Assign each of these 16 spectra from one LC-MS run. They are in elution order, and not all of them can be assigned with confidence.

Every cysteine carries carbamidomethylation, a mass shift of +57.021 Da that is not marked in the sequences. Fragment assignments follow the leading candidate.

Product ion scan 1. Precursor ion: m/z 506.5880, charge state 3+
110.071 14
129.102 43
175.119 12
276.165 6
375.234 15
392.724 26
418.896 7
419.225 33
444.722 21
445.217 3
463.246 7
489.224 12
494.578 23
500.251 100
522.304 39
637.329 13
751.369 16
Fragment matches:
mz,ion
175.12,y1
276.17,y2
375.23,y3
522.30,y4
637.33,y5
751.37,y6
444.72,y7++
489.22,b8-H2O++
500.25,prec-H2O+++
110.07,Imm-H
Possible identities:
* EDQKKHNDFVTR picked at isotope +1 (very high)
Mods: none | Molecular formula: C64H101N21O22 | Calculated mass: 1515.7430 Da | Explained intensity: 63% | Observed mass: 1516.742 Da (M+1 peak) | Order taken from the database: E1-K5

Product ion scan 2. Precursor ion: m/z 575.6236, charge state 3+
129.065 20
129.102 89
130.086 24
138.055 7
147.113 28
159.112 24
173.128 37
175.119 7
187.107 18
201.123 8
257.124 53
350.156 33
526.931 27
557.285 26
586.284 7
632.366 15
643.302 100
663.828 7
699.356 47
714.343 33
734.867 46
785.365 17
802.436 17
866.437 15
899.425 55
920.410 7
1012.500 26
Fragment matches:
mz,ion
147.11,y1
586.28,y6
643.30,y7
714.34,y8
785.37,y9
899.43,y10
1012.50,y11
663.83,y14++
699.36,y15++
734.87,y16++
129.07,b2
257.12,b3
129.10,y1-H2O
130.09,y1-NH3
Possible identities:
* GAQAAADKINAAGGVN[Ammonia-loss]GEK (moderate)
Observed mass: 1723.849 Da

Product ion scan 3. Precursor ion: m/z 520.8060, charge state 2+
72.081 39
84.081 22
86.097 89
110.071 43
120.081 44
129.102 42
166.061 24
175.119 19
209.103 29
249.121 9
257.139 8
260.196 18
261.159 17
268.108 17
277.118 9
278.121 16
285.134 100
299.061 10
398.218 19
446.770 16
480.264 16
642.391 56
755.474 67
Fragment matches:
mz,ion
175.12,y1
642.39,y6
755.47,y7
446.77,y8++
285.13,b2
398.22,b3
257.14,a2
72.08,Imm-V
86.10,Imm-L/I
110.07,Imm-H
120.08,Imm-F
Possible identities:
* FHLGPVLTR picked at isotope +1 (very high)
Mods: none | Molecular formula: C49H78N14O11 | Calculated mass: 1038.5974 Da | Explained intensity: 69% | Observed mass: 1039.597 Da (M+1 peak) | Order taken from the database: G4-T8

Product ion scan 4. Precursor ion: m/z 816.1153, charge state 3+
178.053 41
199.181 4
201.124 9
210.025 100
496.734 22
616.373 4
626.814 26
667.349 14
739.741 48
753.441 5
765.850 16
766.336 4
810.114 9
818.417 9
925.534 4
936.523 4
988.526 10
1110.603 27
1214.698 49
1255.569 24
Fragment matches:
mz,ion
616.37,y6
753.44,y7
925.53,y9
1110.60,y12
936.52,b9
201.12,a2
810.11,prec-NH3+++
Possible identities:
* LDPNRVAGIVTAQGGATAHSAIVAR picked at isotope +1 (low)
Observed mass: 2445.324 Da (M+1 peak)

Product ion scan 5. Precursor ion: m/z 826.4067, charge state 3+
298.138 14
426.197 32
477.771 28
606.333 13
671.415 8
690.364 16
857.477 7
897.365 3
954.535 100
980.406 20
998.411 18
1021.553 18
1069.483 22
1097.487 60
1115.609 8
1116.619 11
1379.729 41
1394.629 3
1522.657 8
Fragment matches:
mz,ion
671.42,y6
857.48,y8
954.54,y9
477.77,y9++
606.33,y11++
1379.73,y13
690.36,y13++
897.37,b7
998.41,b8
1097.49,b9
1394.63,b12
1522.66,b13
980.41,b8-H2O
298.14,int(PAE)
426.20,int(PAEQ)
Possible identities:
* RDDFSFETVPAEQPGEGQVLVR picked at isotope +1 (moderate)
* REDFSFESVPAEQPGEGQVLVR picked at isotope +1 (very low)
* RDDFTFESVPAEQPGEGQVLVR picked at isotope +1 (very low)
Observed mass: 2476.198 Da (M+1 peak)

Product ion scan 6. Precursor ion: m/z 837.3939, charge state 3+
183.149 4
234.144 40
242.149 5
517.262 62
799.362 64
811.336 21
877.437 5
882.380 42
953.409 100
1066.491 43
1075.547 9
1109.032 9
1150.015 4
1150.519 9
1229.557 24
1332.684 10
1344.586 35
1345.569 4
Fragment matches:
mz,ion
234.14,y2
517.26,y5
877.44,y8
1150.02,y21++
799.36,y22+++
882.38,b8-NH3
183.15,a2
1150.52,y21++ isotope
Possible identities:
* LPGSDNWETFNAGDKFNVPADSK picked at isotope +1 (low)
Observed mass: 2509.160 Da (M+1 peak)

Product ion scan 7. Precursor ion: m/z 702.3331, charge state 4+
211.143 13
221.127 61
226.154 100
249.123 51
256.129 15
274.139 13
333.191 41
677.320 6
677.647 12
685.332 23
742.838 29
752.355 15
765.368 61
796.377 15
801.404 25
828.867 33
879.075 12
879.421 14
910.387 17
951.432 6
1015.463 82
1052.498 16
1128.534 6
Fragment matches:
mz,ion
333.19,y2
801.40,y6
685.33,y12++
742.84,y13++
828.87,y15++
910.39,y16++
1015.46,y18++
677.32,y18+++
752.36,y20+++
274.14,b3
256.13,b3-H2O
211.14,int(PL)
221.13,int(TF-CO)
226.15,int(PK)
249.12,int(TF)
Possible identities:
* TATFMPKPLYGDN[Deamidated]GSGMHVHMSIWK (moderate)
* TATFMPKPLYGDN[Deamidated]GSGMHVHMSLWK (very low)
Observed mass: 2805.303 Da

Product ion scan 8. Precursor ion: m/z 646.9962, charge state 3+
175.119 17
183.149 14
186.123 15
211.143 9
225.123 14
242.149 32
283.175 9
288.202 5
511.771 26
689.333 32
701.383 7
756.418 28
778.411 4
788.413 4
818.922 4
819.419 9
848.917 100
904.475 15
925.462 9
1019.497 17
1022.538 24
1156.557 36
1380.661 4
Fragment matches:
mz,ion
175.12,y1
288.20,y2
904.48,y8
1019.50,y9
1156.56,y10
848.92,y15++
242.15,b2
225.12,b2-NH3
Possible identities:
* IQPGSWLHDTLGTDEIR picked at isotope +1 (high)
Mods: none | Molecular formula: C85H132N24O28 | Calculated mass: 1936.9643 Da | Explained intensity: 54% | Observed mass: 1937.967 Da (M+1 peak) | Order taken from the database: I1-Q2, P3-L7, T10-E15

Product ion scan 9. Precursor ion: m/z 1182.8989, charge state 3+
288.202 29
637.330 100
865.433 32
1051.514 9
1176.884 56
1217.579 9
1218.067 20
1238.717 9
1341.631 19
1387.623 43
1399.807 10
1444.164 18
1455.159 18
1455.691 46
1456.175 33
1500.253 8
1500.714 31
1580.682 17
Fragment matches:
mz,ion
288.20,y2
637.33,y5
865.43,y7
1051.51,y9
1580.68,y13
1218.07,y20++
1387.62,y23++
1444.16,y24++
1500.71,y25++
1341.63,b23++
1176.88,prec-H2O+++
Possible identities:
* NSTMIIISHDRHFLN[Deamidated]SVCTHMADLDYGELR (high)
Mods: deamidation on N15 | Molecular formula: C151H236N44O49S3 | Calculated mass: 3545.6490 Da | Explained intensity: 74% | Observed mass: 3545.675 Da | Order taken from the database: N1-I5, S8-D10, R11-V17, C18-M21, A22-D23, L24-D25, Y26-E28, L29-R30

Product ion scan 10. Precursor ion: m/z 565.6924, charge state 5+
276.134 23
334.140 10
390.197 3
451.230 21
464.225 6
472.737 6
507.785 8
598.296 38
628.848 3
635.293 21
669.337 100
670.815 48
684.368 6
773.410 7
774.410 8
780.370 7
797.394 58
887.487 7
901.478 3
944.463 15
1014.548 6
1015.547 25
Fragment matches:
mz,ion
901.48,y8
1014.55,y9
507.79,y9++
628.85,y11++
635.29,b11++
670.82,b12++
684.37,y12-NH3++
1015.55,y9 isotope
Possible identities:
* AESEHYRPVAEAVQELLDEGRLSPK picked at isotope +1 (low)
Observed mass: 2823.426 Da (M+1 peak)

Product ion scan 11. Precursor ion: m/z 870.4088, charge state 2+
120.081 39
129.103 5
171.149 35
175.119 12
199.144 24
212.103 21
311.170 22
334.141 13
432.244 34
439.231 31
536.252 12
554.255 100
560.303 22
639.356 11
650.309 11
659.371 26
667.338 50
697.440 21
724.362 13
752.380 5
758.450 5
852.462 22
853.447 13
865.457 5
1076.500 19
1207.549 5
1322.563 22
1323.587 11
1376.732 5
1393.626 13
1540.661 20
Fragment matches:
mz,ion
175.12,y1
1076.50,y8
1207.55,y9
1322.56,y10
1393.63,y11
1540.66,y12
199.14,b2
171.15,a2
334.14,int(FAD)
120.08,Imm-F
Possible identities:
* VVFADMDEFYYLAR picked at isotope +1 (high)
Mods: none | Molecular formula: C82H115N17O23S | Calculated mass: 1737.8072 Da | Explained intensity: 31% | Observed mass: 1738.803 Da (M+1 peak) | Order taken from the database: D7-A13

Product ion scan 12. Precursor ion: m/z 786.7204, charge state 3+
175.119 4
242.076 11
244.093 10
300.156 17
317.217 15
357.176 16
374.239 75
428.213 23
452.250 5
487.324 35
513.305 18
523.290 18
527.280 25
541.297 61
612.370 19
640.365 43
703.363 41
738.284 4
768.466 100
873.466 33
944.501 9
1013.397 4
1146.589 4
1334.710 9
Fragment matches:
mz,ion
317.22,y3
703.36,y7
873.47,y9
944.50,y10
523.29,y11++
1146.59,y12
738.28,b7
242.08,b3-H2O
300.16,int(EVA)
Possible identities:
* DSGVTDYVGGFITTAGIGAEEVAK picked at isotope +1 (moderate)
* DSGISDYVGGFITTAGIGAEEVAK picked at isotope +1 (very low)
Observed mass: 2357.139 Da (M+1 peak)

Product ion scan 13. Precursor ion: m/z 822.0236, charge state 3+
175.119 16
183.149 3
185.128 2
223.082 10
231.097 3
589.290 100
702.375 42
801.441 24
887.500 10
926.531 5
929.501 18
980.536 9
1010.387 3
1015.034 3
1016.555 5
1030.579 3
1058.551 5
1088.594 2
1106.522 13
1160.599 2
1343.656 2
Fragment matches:
mz,ion
175.12,y1
589.29,y4
702.38,y5
801.44,y6
929.50,y7
1058.55,y8
185.13,b2
231.10,int(TE)
Possible identities:
* ALQCDFDCYMTEQVIPMWR picked at isotope +1 (high)
Mods: only the fixed ones | Molecular formula: C107H159N27O32S4 | Calculated mass: 2462.0527 Da | Explained intensity: 75% | Observed mass: 2463.049 Da (M+1 peak) | Order taken from the database: A1-L2, Q3-T11, P16-W18

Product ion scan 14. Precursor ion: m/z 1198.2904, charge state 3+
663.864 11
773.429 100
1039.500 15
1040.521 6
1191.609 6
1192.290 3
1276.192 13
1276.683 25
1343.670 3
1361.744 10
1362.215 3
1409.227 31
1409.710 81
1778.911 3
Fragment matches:
mz,ion
773.43,y6
663.86,y11++
1276.19,y22++
1039.50,b9
1778.91,b16
1409.23,b25++
1191.61,prec-NH3+++
1276.68,y22++ isotope
Possible identities:
* KFTDETFGLPTVTDILQELDKPGRDPRPEFK picked at isotope +3 (low)
Observed mass: 3591.849 Da (M+3 peak)

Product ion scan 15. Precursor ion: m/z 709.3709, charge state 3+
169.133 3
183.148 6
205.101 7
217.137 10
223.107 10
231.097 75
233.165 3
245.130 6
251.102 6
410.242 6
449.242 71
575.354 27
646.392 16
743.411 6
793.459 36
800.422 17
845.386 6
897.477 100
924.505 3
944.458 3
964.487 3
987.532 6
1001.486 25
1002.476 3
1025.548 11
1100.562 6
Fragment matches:
mz,ion
575.35,y5
646.39,y6
793.46,y7
924.51,y8
1025.55,y9
845.39,b8
944.46,b9
1001.49,b10
1100.56,b11
233.17,a2
Possible identities:
* FIADHGGFVGVTMFAPFLAK picked at isotope +1 (high)
Mods: none | Molecular formula: C103H149N23O24S | Calculated mass: 2124.0867 Da | Explained intensity: 29% | Observed mass: 2125.091 Da (M+1 peak) | Order taken from the database: F1-F8, P16-K20

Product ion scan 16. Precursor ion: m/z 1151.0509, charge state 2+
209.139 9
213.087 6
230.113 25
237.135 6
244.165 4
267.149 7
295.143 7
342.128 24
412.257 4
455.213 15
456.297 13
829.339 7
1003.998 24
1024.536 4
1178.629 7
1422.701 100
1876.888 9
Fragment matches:
mz,ion
456.30,y4
1024.54,y8
1422.70,y11
1876.89,y15
295.14,b2
267.15,a2
213.09,int(PD)
342.13,int(EPD)
455.21,int(PDEI)
Possible identities:
* FFEPDEIPWDEIYYPAIR picked at isotope +1 (high)
Mods: none | Molecular formula: C112H150N22O31 | Calculated mass: 2299.0837 Da | Explained intensity: 68% | Observed mass: 2300.087 Da (M+1 peak) | Order taken from the database: P4-I7, P8-D10, E11-Y14, P15-R18

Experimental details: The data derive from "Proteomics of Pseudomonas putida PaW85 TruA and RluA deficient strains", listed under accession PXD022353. Organism: Pseudomonas putida KT2440. Sample conditions: strain: PaW85 (KT2440 isogenic); material: whole cells; genotype: wild type; medium: M9 glucose + casamino acids; time: mid-log phase. Proteins were cut into peptides with trypsin. MS used: LTQ Orbitrap XL.